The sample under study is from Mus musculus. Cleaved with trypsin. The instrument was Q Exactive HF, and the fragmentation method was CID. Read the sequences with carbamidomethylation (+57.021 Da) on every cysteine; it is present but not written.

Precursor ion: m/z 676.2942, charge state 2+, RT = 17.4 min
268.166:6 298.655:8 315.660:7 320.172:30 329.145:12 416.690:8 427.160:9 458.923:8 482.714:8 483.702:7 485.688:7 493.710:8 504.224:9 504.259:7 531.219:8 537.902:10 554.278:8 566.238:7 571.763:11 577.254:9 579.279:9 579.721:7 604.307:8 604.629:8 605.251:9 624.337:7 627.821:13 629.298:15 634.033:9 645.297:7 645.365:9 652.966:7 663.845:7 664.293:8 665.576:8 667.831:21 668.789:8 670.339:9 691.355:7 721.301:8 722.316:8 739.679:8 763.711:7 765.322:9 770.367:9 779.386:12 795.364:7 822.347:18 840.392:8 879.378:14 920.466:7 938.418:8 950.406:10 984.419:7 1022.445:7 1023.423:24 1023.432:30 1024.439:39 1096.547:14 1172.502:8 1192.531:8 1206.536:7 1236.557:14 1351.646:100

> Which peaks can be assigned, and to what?
b2 (320.172), y2 (329.145), b9++ (483.702), b4 (504.259), b5 (664.293), b6 (721.301), b7 (822.347), b8 (879.378), b10 (1023.432)

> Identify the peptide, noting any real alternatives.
{"YRPSCGTGSGFY": 0.99}

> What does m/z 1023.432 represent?
Assignment for m/z 1023.432: b10, i.e. the first 10 residues (YRPSCGTGSG), charge 1+.

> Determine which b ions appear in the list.
b2, b4, b5, b6, b7, b8, b9 and b10.